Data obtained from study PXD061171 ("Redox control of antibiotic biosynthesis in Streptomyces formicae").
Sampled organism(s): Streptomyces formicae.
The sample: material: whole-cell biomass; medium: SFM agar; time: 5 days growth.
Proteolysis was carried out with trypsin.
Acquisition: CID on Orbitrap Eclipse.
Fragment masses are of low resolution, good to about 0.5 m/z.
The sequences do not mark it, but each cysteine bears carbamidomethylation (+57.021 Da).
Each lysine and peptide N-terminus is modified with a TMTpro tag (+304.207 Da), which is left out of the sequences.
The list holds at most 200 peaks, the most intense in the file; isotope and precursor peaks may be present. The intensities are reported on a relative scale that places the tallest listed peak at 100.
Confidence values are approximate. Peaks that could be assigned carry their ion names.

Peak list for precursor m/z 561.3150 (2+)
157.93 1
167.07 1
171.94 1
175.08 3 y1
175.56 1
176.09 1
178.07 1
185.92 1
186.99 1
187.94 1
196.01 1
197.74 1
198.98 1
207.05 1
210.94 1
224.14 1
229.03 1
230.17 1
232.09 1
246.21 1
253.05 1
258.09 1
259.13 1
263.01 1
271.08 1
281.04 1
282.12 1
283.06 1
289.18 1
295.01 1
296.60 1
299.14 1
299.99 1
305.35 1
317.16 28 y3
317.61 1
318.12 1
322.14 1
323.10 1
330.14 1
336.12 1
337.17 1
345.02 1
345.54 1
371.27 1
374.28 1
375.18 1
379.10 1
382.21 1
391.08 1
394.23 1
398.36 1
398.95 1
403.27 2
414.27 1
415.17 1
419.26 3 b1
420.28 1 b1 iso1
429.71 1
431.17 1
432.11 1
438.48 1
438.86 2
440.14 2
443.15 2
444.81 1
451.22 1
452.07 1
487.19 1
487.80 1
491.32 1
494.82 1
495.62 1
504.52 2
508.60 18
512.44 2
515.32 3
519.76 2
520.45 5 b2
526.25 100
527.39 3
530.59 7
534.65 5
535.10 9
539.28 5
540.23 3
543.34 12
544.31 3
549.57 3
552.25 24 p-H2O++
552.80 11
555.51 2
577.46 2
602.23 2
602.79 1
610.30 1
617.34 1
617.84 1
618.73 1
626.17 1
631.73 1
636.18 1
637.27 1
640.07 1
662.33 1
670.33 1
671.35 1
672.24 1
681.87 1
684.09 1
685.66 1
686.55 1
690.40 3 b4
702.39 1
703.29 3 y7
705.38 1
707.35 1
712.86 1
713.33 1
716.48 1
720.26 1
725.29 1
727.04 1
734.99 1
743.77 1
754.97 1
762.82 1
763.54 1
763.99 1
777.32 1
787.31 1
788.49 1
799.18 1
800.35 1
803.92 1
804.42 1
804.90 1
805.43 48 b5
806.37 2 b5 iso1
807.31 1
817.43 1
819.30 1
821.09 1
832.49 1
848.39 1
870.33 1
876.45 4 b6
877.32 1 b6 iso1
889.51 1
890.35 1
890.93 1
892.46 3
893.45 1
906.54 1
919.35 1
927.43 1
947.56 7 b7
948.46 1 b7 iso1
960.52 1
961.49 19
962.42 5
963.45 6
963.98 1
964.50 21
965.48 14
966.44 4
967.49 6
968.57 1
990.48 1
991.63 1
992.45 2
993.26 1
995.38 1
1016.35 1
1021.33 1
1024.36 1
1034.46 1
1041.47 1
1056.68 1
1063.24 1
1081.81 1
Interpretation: NTGLDAAR (99%)
Modified residues: only the fixed ones | Monoisotopic mass: 1120.6161 Da | Error: -0.6 ppm | Bonds covered: 6 of 7 | Residues whose order the peaks leave open: G3-L4